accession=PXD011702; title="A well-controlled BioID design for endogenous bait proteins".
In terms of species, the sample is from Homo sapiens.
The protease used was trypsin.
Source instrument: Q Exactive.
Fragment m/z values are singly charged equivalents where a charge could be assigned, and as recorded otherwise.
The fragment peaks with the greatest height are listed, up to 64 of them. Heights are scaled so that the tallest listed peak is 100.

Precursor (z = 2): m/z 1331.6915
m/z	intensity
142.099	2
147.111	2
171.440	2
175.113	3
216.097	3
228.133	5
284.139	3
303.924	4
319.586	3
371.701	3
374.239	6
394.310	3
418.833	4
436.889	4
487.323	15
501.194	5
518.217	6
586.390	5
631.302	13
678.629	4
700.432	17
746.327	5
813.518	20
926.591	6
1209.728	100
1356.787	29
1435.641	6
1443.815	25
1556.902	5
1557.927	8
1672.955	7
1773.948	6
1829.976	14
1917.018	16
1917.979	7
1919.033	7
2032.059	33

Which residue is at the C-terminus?
Lysine, K.

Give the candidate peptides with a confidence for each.
1. STSQNLDSGTDLSFPWILNVLNLK 99%

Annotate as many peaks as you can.
y_1 +K at 147.11; y_3 +NL at 374.24; y_4 +L at 487.32; y_5 +V at 586.39; y_6 +N at 700.43; y_7 +L at 813.52; y_8 +I at 926.59; y_10 +PW at 1209.73; y_11 +F at 1356.79; y_12 +S at 1443.82; y_13 +L at 1556.90; y_16 +GTD at 1829.98; y_17 +S at 1917.02; y_18 +D at 2032.06; b_5 at 518.22; b_6 +L at 631.30; b_7 +D at 746.33; b_5-17 at 501.19; b_14-18 at 1435.64; internal-SQ at 216.10; internal-NL at 228.13; internal-PW at 284.14

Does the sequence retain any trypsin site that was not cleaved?
No missed sites.

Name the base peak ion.
Ion y_10 is the peak at m/z 1209.728: the last 10 residues (PWILNVLNLK), charge 1+.